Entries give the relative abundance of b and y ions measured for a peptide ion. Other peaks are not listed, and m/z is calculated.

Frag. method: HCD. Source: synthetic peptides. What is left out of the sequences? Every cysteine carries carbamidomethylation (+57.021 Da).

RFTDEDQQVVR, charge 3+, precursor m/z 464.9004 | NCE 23
175.119 [0.360][y1] 274.187 [0.700][y2]
304.177 [0.230][b2] 373.256 [0.980][y3]
382.664 [0.180][b6^2] 405.224 [0.210][b3]
446.693 [0.170][b7^2] 501.314 [1.000][y4]
510.723 [0.090][b8^2] 520.251 [0.730][b4]
629.373 [0.190][y5] 649.294 [0.750][b5]
744.400 [0.140][y6] 764.321 [0.580][b6]
892.380 [0.220][b7] 1020.438 [0.120][b8]

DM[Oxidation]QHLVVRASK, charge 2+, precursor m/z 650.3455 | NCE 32
147.113 [0.070][y1] 234.145 [0.080][y2]
263.070 [0.250][b2] 305.182 [0.080][y3]
391.128 [0.120][b3] 455.285 [0.390][y8^2]
461.283 [0.310][y4] 498.258 [0.150][b8^2]
519.314 [0.170][y9^2] 528.187 [0.300][b4]
533.777 [0.080][b9^2] 560.352 [0.370][y5]
577.293 [0.330][b10^2] 592.832 [0.380][y10^2]
659.420 [1.000][y6] 740.340 [0.160][b6]
772.504 [0.920][y7] 839.408 [0.070][b7]
909.563 [0.740][y8] 995.509 [0.040][b8]
1037.621 [0.180][y9] 1066.546 [0.060][b9]

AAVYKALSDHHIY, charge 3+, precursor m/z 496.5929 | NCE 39
143.081 [1.000][b2] 182.081 [0.590][y1]
242.150 [0.290][b3] 285.145 [0.030][y4^2]
295.165 [0.240][y2] 342.659 [0.010][y5^2]
405.213 [0.040][b4] 432.224 [0.610][y3]
528.777 [0.020][b10^2] 533.308 [0.150][b5]
542.283 [0.160][y9^2] 569.283 [0.310][y4]
604.345 [0.110][b6] 623.814 [0.090][y10^2]
673.349 [0.010][y11^2] 684.310 [0.060][y5]
717.429 [0.020][b7] 771.342 [0.190][y6]
884.426 [0.160][y7] 919.488 [0.030][b9]
955.463 [0.350][y8] 1056.547 [0.090][b10]
1083.558 [0.110][y9] 1246.621 [0.030][y10]

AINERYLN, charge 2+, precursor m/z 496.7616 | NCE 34
133.061 [0.250][y1] 185.128 [0.160][b2]
246.145 [0.040][y2] 299.171 [0.030][b3]
565.309 [0.100][y4] 584.315 [0.130][b5]
694.352 [0.190][y5] 747.378 [0.120][b6]
808.395 [1.000][y6] 860.462 [0.080][b7]
921.479 [0.030][y7]

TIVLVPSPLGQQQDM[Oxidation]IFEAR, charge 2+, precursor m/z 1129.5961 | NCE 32
175.119 [0.030][y1] 215.139 [0.380][b2]
246.156 [0.070][y2] 314.207 [1.000][b3]
375.199 [0.040][y3] 427.292 [0.500][b4]
522.267 [0.050][y4] 526.360 [0.060][b5]
635.351 [0.020][y5] 774.877 [0.180][y13^2]
782.387 [0.060][y6] 818.393 [0.030][y14^2]
866.920 [0.150][y15^2] 897.413 [0.020][y7]
916.454 [0.020][y16^2] 1025.472 [0.020][y8]
1153.531 [0.030][y9] 1281.589 [0.010][y10]
1338.611 [0.050][y11] 1548.748 [0.030][y13]
1635.780 [0.010][y14] 1732.832 [0.290][y15]
1831.901 [0.010][y16]

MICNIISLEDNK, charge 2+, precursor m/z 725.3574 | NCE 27
147.113 [0.020][y1] 245.132 [0.250][b2]
261.156 [0.140][y2] 376.183 [0.120][y3]
405.162 [0.180][b3] 505.225 [0.140][y4]
519.205 [0.180][b4] 603.295 [0.240][y10^2]
618.309 [0.140][y5] 632.289 [0.310][b5]
659.837 [0.030][y11^2] 705.341 [0.690][y6]
745.374 [0.080][b6] 818.425 [1.000][y7]
931.509 [0.190][y8] 1045.552 [0.360][y9]
1205.583 [0.760][y10] 1318.667 [0.020][y11]

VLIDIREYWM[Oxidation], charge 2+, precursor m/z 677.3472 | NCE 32
166.053 [0.540][y1] 213.160 [1.000][b2]
326.244 [0.030][b3] 352.133 [0.300][y2]
441.271 [0.090][b4] 515.196 [0.030][y3]
571.271 [0.020][y8^2] 710.456 [0.060][b6]
800.340 [0.210][y5] 839.499 [0.090][b7]
913.424 [0.560][y6] 1002.562 [0.260][b8]
1028.451 [0.860][y7] 1141.535 [0.870][y8]
1188.641 [0.180][b9] 1254.619 [0.110][y9]

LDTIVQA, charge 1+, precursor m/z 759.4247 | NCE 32
218.114 [0.160][y2] 229.118 [0.210][b2]
317.182 [0.180][y3] 330.166 [1.000][b3]
443.250 [0.280][b4] 542.318 [0.090][b5]